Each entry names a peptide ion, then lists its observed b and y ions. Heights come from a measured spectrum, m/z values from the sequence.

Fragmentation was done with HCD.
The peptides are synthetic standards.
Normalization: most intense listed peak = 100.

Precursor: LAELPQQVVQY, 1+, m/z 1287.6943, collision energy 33
185.128 38 b2
310.140 16 y2
314.171 100 b3
409.208 4 y3
427.255 31 b4
636.335 12 y5
652.366 17 b6
780.425 36 b7
861.446 48 y7
879.493 33 b8
974.531 5 y8
978.562 8 b9

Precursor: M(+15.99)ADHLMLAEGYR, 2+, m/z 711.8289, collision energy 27
175.119 73 y1
219.080 37 b2
334.107 8 b3
395.204 32 y3
471.166 11 b4
524.246 9 y4
545.279 37 y9++
584.250 30 b5
595.283 40 y5
602.793 31 y10++
638.311 7 y11++
708.367 41 y6
715.290 21 b6
828.374 10 b7
839.408 100 y7
952.492 68 y8
1204.578 62 y10

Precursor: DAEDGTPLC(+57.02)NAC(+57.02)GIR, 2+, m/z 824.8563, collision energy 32
175.119 7 y1
187.071 13 b2
288.203 1 y2
316.114 7 b3
345.224 5 y3
425.687 1 y7++
431.141 3 b4
482.229 1 y8++
488.162 2 b5
505.255 5 y4
530.755 17 y9++
576.292 5 y5
581.279 2 y10++
589.210 4 b6
690.335 8 y6
799.347 1 b8
850.366 19 y7
963.450 7 y8
1060.503 100 y9
1161.550 4 y10
1218.572 8 y11
1333.599 5 y12
1462.641 1 y13

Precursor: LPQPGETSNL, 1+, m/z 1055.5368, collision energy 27
339.203 2 b3
434.225 1 y4
622.320 11 b6
717.341 100 y7
723.367 7 b7
810.399 5 b8
845.400 11 y8
924.442 13 b9
942.453 19 y9

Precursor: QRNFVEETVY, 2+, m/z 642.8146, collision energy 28
182.081 69 y1
281.150 24 y2
285.167 5 b2
323.177 4 b5++
387.698 14 b6++
452.220 30 b7++
502.743 31 b8++
546.278 15 b4
645.347 71 b5
774.389 50 b6
886.419 12 y7
903.432 55 b7
1004.480 100 b8
1103.548 39 b9

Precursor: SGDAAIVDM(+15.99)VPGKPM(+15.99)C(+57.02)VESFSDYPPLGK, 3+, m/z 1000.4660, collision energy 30
145.061 2 b2
147.113 3 y1
204.134 8 y2
256.166 6 y5++
260.088 28 b3
331.125 21 b4
402.162 89 b5
414.271 19 y4
511.324 100 y5
515.246 45 b6
614.314 14 b7
674.387 35 y6
871.892 11 y15++
935.939 5 y16++
975.445 8 b10
1012.976 43 y18++
1062.511 9 y19++
1110.547 9 y10
1193.542 10 y21++
1239.589 12 y11
1243.076 11 y22++
1742.776 7 y15

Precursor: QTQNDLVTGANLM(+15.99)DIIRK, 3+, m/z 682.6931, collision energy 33
147.113 63 y1
230.114 50 b2
303.214 37 y2
396.226 10 y6++
416.298 12 y3
452.768 10 y7++
509.789 33 y8++
529.382 47 y4
545.308 18 y9++
573.819 41 y10++
624.342 100 y11++
644.409 49 y5
673.877 65 y12++
700.326 8 b6
730.419 25 y13++
787.932 24 y14++
791.444 55 y6
844.954 23 y15++
900.442 30 b8
904.528 30 y7
1018.571 40 y8
1089.609 9 y9
1146.630 44 y10
1247.678 54 y11

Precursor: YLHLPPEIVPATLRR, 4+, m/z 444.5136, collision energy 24
175.119 2 y1
238.485 5 y6+++
264.152 1 b4++
271.508 2 y7+++
273.180 1 y4++
277.155 1 b2
308.698 1 y5++
309.203 1 y8+++
312.679 15 b5++
331.220 1 y2
357.224 100 y6++
361.205 15 b6++
384.568 6 y10+++
406.759 47 y7++
414.214 11 b3
416.919 18 y11+++
425.727 14 b7++
454.614 1 y12+++
463.301 71 y8++
482.269 6 b8++
500.300 4 y13+++
527.298 17 b4
527.822 29 y9++
531.803 1 b9++
537.995 2 y14+++
545.352 1 y4
576.348 31 y10++
616.389 1 y5
624.350 10 b5
624.875 4 y11++
681.417 1 y12++
713.442 2 y6
721.403 1 b6
850.446 10 b7
963.530 6 b8
1062.598 1 b9